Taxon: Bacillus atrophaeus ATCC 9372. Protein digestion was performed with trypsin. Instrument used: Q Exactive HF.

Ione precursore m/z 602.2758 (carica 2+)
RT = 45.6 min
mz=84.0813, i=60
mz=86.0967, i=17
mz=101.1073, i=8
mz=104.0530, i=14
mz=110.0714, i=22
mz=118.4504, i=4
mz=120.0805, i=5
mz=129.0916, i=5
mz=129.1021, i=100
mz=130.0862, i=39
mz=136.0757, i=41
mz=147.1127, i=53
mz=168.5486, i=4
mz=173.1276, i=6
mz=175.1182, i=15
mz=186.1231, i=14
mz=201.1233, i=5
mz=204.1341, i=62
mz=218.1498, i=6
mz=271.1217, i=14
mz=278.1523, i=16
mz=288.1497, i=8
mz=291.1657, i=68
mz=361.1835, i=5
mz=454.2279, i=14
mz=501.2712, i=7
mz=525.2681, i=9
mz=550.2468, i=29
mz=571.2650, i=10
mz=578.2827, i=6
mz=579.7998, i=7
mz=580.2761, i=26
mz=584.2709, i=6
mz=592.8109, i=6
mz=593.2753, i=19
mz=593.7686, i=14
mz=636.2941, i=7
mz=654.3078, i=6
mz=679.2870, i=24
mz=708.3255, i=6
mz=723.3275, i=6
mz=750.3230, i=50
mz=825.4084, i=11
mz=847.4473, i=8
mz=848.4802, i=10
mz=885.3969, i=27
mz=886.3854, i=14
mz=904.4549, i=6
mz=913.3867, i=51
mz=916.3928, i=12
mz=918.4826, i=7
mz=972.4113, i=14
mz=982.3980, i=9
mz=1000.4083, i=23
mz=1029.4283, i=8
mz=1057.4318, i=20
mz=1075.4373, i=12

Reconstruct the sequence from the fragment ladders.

Precursor neutral mass is 1202.537 Da (m/z 602.2758, charge state 2+).

From a start of water plus a proton (19.018), the y ions read from the C-terminal end:
y1 147.1127: +128.0949 = K
y2 204.1341: +57.0214 = G
y3 291.1657: +87.0316 = S
y4 454.2279: +163.0622 = Y
y5 525.2681: +71.0402 = A
y6 654.3078: +129.0397 = E
y8 916.3928: +262.0850 = a gap that could be D + F, or M + M
How far from the last y ion to MH+? 287.15 = a gap that could be M + R

The b series is read from the N-terminus and starts from a proton (1.007):
b2 288.1497: +287.1424 = a gap that could be M + R, or T + W
b4 550.2468: +262.0971 = a gap that could be D + F, or M + M
b5 679.2870: +129.0402 = E
b6 750.3230: +71.0360 = A
b7 913.3867: +163.0637 = Y
b8 1000.4083: +87.0216 = S
b9 1057.4318: +57.0235 = G
From the last b ion to the whole peptide (MH+, less water): 128.10 = K

These singly charged ions give only part of the sequence: <gap 287.1424><gap 262.0971>EAYSGK.

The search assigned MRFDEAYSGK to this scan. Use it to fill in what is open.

287.1424: MR, 287.142 by calculation
262.0971: FD, 262.095 by calculation
The whole peptide comes to 1202.539 Da, against 1202.537 measured.

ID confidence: near certain
Explained peaks: 84.08 = imm. K-NH3, 101.11 = imm. K, 104.05 = imm. M, 120.08 = imm. F, 129.10 = y1-H2O, 130.09 = y1-NH3, 136.08 = imm. Y, 147.11 = y1, 186.12 = y2-H2O, 204.13 = y2, 271.12 = b2-NH3, 288.15 = b2, 291.17 = y3, 454.23 = y4, 525.27 = y5, 550.25 = b4, 593.28 = prec-H2O(2+), 593.77 = prec-NH3(2+), 636.29 = y6-H2O, 654.31 = y6, 679.29 = b5, 750.32 = b6, 885.40 = a7, 913.39 = b7, 916.39 = y8, 982.40 = b8-H2O, 1000.41 = b8, 1057.43 = b9